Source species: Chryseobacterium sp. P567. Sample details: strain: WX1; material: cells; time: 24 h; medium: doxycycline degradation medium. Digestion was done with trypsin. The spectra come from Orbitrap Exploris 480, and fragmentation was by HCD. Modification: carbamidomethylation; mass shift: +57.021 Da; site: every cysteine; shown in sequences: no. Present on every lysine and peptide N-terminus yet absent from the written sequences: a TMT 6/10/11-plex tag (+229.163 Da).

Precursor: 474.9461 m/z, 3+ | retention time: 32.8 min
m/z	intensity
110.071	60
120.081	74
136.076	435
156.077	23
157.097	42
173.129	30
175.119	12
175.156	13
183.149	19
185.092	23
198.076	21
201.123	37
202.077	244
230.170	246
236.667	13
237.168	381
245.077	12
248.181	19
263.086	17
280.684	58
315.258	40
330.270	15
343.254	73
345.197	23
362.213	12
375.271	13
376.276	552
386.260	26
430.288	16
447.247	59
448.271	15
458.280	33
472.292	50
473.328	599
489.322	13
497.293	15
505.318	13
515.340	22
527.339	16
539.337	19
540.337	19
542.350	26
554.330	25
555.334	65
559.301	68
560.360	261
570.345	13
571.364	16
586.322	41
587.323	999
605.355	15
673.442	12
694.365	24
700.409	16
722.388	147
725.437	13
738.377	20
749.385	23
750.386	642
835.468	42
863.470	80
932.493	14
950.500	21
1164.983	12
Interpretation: LEDYISPK, 99%
Modifications: only the fixed ones
Elemental formula: C60[13C]8H109N11[15N]2O19
Theoretical neutral mass: 1421.8172 Da
Mass error: -0.5 ppm
Explained intensity: 79%
Bond coverage: 7 of 7
Observed mass: 1421.816 Da
Peptide ends: one end was not made by the enzyme
Stretches of unproven order: none
Ion assignments:
110.071	60	none
120.081	74	none
136.076	435	immonium Y
156.077	23	none
157.097	42	SP-CO internal
173.129	30	IS-CO internal
175.119	12	none
175.156	13	none
183.149	19	none
185.092	23	SP internal
198.076	21	none
201.123	37	IS internal
202.077	244	none
230.170	246	cleaved tag
236.667	13	none
237.168	381	y2²⁺
245.077	12	ED internal
248.181	19	none
263.086	17	none
280.684	58	y3²⁺
315.258	40	a1
330.270	15	none
343.254	73	b1
345.197	23	none
362.213	12	none
375.271	13	none
376.276	552	y1
386.260	26	none
430.288	16	none
447.247	59	none
448.271	15	none
458.280	33	none
472.292	50	b2
473.328	599	y2
489.322	13	none
497.293	15	none
505.318	13	none
515.340	22	none
527.339	16	none
539.337	19	none
540.337	19	none
542.350	26	y3-H2O
554.330	25	none
555.334	65	none
559.301	68	none
560.360	261	y3
570.345	13	none
571.364	16	none
586.322	41	none
587.323	999	b3
605.355	15	none
673.442	12	y4
694.365	24	none
700.409	16	none
722.388	147	a4
725.437	13	none
738.377	20	none
749.385	23	none
750.386	642	b4
835.468	42	none
863.470	80	b5
932.493	14	b6-H2O
950.500	21	b6
1164.983	12	none